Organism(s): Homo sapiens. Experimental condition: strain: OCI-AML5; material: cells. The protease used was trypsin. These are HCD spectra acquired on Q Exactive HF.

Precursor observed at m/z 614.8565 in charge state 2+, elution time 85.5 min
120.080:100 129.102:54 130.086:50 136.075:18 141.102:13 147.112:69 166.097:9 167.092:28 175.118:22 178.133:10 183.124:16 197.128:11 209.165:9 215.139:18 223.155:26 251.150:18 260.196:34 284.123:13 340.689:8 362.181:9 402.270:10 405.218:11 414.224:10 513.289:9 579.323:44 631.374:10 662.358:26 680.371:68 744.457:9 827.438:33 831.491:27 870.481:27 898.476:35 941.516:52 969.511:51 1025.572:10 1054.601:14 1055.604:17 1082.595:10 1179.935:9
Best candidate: [+26.0157]-RIPADTFAALK
Posterior probability: 0.85
Could also be: anything else 0.15
Mods: an acetaldehyde adduct on the N-terminus; Theoretical neutral mass: 1227.6976 Da; Cleavages seen: 7 of 10; Observed mass: 1227.698 Da; Order not shown by the fragments: I2-D5
Ion assignments: 120.080 is immonium F, 129.102 is y1-H2O, 130.086 is y1-NH3, 147.112 is y1, 183.124 is b1, 260.196 is y2, 284.123 is internal PAD, 340.689 is b6^2, 402.270 is y4, 405.218 is b7-H2O^2, 414.224 is b7^2, 579.323 is b5, 662.358 is b6-H2O, 680.371 is b6, 827.438 is b7, 870.481 is a8, 898.476 is b8, 941.516 is a9, 969.511 is b9, 1054.601 is a10, 1055.604 is a10 13C, 1082.595 is b10